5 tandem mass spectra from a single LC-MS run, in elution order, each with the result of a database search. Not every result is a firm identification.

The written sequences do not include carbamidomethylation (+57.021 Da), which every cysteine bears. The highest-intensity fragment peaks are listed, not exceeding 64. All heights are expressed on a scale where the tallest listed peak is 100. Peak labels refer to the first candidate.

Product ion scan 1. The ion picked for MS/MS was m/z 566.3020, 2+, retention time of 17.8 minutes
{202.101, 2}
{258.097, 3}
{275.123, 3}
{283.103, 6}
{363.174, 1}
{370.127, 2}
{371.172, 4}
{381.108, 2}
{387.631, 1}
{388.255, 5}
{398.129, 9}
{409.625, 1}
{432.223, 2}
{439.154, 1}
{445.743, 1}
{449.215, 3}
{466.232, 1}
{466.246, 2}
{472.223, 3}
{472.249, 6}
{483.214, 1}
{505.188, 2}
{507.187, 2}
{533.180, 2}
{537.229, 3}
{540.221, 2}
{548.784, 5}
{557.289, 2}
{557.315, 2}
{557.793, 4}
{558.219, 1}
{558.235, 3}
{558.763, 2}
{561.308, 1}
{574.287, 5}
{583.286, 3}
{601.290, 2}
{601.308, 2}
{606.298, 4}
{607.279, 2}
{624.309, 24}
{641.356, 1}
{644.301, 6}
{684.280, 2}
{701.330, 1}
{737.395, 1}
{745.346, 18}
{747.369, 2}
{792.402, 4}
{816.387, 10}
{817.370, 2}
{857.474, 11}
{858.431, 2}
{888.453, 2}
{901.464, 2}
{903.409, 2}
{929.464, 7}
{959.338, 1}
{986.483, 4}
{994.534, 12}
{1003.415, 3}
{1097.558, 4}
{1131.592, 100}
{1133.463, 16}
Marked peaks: 574.287 y6, 857.474 y9, 994.534 y10, 275.123 b2, 641.356 b6-H2O, 557.289 prec-H2O 2+, 557.793 prec-NH3 2+, 1131.592 prec
Call: HHGLLTGPDGK
How sure: high, 90%

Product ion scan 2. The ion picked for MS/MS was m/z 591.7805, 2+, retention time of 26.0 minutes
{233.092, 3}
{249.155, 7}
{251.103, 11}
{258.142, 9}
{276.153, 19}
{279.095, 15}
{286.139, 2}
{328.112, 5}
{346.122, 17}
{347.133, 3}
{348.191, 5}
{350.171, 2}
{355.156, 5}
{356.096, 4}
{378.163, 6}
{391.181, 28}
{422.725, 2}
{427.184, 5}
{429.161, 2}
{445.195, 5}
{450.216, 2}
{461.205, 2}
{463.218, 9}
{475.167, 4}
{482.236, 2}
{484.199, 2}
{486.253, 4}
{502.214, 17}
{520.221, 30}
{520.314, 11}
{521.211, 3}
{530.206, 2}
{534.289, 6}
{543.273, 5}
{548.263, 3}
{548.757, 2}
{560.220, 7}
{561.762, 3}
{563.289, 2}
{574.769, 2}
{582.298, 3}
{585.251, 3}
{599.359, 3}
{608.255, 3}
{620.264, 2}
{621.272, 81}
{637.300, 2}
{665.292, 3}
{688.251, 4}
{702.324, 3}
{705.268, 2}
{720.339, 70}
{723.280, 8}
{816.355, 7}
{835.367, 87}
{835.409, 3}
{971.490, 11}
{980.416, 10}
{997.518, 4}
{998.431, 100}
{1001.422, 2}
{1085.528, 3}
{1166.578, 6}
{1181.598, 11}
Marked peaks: 276.153 y2, 391.181 y3, 520.221 y4, 621.272 y5, 720.339 y6, 835.367 y7, 998.431 y8, 348.191 b3, 463.218 b4, 258.142 y2-H2O, 502.214 y4-H2O, 702.324 y6-H2O, 980.416 y8-H2O, 251.103 internal YD-CO, 279.095 internal YD, 328.112 internal TED-H2O, 346.122 internal TED, 378.163 internal YDV, 445.195 internal DVTE, 475.167 internal TEDE
Call: ALYDVTEDEK
How sure: very high, 99%

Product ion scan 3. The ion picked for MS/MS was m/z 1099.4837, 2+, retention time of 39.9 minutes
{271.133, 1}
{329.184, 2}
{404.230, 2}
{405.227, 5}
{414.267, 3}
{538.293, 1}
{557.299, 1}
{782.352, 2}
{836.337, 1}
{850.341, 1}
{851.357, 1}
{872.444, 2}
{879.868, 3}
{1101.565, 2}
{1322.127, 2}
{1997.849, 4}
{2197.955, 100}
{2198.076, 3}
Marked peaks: 405.227 y3, 782.352 y6, 850.341 y14 2+, 1997.849 y18, 329.184 b4, 538.293 b7-H2O, 2197.955 prec
Call: SLGAIGGFCVSDHDDFDVMR
How sure: high, 90%

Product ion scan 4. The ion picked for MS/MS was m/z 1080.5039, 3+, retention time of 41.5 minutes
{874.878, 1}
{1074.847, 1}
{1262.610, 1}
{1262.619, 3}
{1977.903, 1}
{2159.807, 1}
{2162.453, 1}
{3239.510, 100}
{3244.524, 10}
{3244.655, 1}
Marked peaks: 1262.610 y11, 1977.903 b17, 874.878 b15-NH3 2+, 1074.847 prec-NH3 3+, 3239.510 prec
Call: ESFDEPLRDEMSLDTLVPADPTKPYDMK
How sure: low, 60%

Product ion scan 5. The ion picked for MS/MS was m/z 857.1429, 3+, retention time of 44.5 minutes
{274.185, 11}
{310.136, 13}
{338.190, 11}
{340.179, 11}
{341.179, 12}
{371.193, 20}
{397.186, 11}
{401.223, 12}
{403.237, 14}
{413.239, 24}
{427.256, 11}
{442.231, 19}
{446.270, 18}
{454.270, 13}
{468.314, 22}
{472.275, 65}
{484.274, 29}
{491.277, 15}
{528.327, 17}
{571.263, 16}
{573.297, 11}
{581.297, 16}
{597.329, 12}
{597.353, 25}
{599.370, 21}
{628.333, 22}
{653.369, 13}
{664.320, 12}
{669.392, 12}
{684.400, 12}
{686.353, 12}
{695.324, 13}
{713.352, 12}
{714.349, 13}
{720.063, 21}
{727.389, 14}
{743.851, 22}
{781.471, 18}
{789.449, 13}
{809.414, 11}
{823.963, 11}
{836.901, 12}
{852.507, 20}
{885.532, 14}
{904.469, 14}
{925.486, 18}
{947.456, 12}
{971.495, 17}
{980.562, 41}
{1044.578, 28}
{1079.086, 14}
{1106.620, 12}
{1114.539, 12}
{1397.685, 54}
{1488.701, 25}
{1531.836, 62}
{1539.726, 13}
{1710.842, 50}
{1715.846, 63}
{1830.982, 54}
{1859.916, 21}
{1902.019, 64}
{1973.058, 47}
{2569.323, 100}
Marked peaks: 472.275 y4, 885.532 y8, 653.369 y12 2+, 1531.836 y14, 1830.982 y17, 1902.019 y18, 1973.058 y19, 1079.086 y21 2+, 413.239 b4, 484.274 b5, 597.353 b6, 925.486 b10, 454.270 y4-H2O, 371.193 internal VAEA
Call: LVAEALAADALPELSGYATIKPEVK
How sure: low, 45%
Other candidates: LVAEALAADAIPELSGYATIKPEVK [low, 45%]
The I/L forms fit the peaks equally well.

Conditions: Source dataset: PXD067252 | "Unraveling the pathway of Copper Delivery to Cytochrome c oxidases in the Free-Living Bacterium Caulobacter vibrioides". Sampled organism(s): Caulobacter vibrioides NA1000. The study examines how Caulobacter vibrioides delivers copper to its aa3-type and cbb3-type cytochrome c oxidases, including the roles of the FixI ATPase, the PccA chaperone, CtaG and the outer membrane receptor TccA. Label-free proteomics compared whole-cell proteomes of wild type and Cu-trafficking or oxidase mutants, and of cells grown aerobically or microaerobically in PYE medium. Protease: trypsin. The experiment used timsTOF Pro as its mass spectrometer.